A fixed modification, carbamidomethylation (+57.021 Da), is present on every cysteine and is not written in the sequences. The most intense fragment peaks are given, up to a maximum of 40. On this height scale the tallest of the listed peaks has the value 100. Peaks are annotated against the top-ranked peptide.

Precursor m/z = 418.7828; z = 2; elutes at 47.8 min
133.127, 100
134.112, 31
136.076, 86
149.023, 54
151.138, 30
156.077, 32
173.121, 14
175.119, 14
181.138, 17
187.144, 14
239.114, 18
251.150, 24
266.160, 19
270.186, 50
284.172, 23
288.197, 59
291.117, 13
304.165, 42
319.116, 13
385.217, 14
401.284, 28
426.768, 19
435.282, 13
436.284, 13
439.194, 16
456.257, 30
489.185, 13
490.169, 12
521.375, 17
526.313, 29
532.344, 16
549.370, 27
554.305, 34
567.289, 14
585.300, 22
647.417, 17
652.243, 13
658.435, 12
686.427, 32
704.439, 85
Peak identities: 151.14 -> y1 +K(+4) | 288.20 -> y2 +H | 401.28 -> y3 +L | 647.42 -> y5 +FV | 704.44 -> y6 +G | 436.28 -> b4 | 549.37 -> b5 +L | 686.43 -> b6 +H | 133.13 -> y1-H2O | 134.11 -> y1-NH3 | 270.19 -> y2-H2O | 173.12 -> b2-NH3 | 532.34 -> b5-NH3 | 521.38 -> a5 | 658.44 -> a6 | 304.17 -> internal-GFV
Top hit: K(+4)GFVLHK(+4)
Probability correct: 99%
Mods: a SILAC label on K1 and a SILAC label on K7 | Molecular formula: C40H57[2H]8N11O8 | Monoisotopic mass: 835.5520 Da | Error: -1.1 ppm | Bond coverage: 5 of 6 | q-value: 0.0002 | Protein match: SERPINE1 mRNA-binding protein 1 (SERBP1, Q8NC51) | Position in protein: 321-327 | Neutral mass: 835.551 Da | Stretches of unproven order: F3-V4

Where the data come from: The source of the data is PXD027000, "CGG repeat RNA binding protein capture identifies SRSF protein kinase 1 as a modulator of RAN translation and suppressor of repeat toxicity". This sample is of Homo sapiens origin. Experimental condition: strain: HEK293T; material: cells; extract: FLAG pull-down of PP7-tagged RNA. Proteins were proteolysed with trypsin. Run on Orbitrap Fusion, fragmented with HCD.